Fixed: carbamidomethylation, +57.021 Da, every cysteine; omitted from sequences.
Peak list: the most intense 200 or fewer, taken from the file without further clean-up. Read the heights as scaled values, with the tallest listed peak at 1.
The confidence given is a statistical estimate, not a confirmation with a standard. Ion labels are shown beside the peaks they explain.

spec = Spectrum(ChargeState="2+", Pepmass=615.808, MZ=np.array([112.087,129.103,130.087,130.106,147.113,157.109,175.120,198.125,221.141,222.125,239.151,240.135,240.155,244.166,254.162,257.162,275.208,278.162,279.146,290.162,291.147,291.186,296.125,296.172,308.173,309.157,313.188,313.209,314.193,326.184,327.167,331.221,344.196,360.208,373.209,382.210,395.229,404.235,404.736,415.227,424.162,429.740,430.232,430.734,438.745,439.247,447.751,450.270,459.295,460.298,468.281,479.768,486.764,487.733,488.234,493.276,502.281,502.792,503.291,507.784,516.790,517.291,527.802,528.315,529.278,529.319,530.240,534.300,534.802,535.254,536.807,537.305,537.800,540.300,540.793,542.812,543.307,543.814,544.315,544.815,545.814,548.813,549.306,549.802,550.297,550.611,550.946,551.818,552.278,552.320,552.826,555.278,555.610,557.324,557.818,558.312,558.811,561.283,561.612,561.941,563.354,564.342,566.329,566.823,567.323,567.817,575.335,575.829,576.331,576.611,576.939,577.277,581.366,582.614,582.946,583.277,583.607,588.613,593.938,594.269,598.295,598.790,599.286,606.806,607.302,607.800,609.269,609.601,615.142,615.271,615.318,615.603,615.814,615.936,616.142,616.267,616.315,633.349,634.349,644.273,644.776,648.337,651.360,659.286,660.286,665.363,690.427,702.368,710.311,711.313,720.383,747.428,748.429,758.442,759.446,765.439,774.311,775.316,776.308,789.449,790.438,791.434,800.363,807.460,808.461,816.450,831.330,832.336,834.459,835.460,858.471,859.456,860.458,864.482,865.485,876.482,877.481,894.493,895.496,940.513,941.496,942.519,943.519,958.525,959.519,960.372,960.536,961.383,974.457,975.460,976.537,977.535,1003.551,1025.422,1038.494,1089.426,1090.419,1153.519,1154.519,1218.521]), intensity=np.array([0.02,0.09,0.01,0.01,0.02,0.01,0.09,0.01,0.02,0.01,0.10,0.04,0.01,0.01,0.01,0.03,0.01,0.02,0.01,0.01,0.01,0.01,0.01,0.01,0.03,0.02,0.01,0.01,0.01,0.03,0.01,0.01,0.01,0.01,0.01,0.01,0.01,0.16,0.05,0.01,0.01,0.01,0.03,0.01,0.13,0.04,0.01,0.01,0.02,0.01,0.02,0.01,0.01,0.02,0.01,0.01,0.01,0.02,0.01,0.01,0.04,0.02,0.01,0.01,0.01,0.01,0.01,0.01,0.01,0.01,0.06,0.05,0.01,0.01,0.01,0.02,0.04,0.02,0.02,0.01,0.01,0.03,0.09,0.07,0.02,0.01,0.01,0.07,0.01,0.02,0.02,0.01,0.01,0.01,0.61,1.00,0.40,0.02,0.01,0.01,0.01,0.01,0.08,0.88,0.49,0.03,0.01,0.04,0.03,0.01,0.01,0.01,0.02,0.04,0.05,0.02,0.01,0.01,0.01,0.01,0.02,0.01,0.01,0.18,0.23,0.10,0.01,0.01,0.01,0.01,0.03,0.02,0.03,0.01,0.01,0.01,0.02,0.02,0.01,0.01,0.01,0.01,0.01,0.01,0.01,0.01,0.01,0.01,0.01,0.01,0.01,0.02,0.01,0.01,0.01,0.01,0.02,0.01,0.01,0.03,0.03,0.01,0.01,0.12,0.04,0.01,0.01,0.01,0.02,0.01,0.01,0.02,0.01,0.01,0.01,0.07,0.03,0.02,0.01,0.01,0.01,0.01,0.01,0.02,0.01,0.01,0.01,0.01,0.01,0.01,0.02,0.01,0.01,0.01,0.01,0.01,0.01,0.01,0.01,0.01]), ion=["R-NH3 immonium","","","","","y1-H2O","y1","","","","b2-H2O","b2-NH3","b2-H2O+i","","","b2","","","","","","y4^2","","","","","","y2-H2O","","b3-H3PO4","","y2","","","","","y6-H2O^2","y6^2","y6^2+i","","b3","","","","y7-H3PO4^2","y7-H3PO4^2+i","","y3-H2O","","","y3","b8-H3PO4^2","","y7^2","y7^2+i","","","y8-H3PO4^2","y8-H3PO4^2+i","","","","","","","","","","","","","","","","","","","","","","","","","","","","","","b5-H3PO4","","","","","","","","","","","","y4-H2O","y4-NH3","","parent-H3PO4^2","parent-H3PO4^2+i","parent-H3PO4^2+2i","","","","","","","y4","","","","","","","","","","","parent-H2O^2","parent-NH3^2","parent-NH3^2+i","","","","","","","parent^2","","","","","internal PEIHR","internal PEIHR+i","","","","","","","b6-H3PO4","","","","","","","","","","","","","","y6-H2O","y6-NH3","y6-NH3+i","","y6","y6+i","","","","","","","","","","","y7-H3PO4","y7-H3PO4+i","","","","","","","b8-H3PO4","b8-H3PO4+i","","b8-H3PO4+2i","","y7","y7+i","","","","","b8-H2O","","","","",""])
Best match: QKS(ph)PEIHRR [99%]
Molecular formula: C48H84N19O17P | Theoretical neutral mass: 1229.6030 Da | Measured neutral mass: 1229.601 Da | Stretches of unproven order: Q1-K2, P4-E5

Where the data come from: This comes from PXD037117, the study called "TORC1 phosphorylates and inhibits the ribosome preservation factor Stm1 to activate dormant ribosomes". Species in the dataset: Saccharomyces cerevisiae and Homo sapiens. The sample: extract: phosphopeptides (Fe(III)-IMAC enrichment). Data acquired on Orbitrap Fusion Lumos.